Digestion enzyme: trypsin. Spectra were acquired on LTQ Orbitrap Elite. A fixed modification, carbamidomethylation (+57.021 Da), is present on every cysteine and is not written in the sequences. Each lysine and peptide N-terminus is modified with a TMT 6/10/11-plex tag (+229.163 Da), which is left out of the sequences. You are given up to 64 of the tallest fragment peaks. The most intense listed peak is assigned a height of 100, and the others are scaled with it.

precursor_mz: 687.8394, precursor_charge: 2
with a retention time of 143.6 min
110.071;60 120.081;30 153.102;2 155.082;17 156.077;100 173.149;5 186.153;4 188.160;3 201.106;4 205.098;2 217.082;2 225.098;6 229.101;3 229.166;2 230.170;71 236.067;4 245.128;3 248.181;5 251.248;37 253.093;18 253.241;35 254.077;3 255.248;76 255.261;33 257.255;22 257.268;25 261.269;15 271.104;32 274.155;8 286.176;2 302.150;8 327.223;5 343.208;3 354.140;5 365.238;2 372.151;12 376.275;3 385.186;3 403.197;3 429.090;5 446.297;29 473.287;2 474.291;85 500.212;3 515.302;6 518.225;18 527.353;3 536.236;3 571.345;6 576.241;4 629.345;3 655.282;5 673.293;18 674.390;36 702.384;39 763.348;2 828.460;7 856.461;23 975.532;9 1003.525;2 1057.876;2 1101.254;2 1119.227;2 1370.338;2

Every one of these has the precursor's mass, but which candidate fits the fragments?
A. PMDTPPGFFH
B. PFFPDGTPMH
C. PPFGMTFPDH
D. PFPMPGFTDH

Select D (PFPMPGFTDH).

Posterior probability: 99%
Peak assignments: 156.077 is y1; 474.291 is b2; 230.170 is tag ion; 110.071 is immonium H; 702.384 is b4; 674.390 is a4; 271.104 is y2; 120.081 is immonium F; 446.297 is a2; 856.461 is b6; 253.093 is y2-18; 673.293 is y6; 518.225 is internal PGFTD; 155.082 is internal PG; 372.151 is y3; 975.532 is a7; 302.150 is internal PGF; 828.460 is a6; 571.345 is b3; 655.282 is y6-18; 327.223 is b1; 354.140 is y3-18; 576.241 is y5; 201.106 is internal PM-28; 403.197 is internal PGFT; 245.128 is internal FP; 229.101 is internal PM; 205.098 is internal GF; 1003.525 is b7; 217.082 is internal TD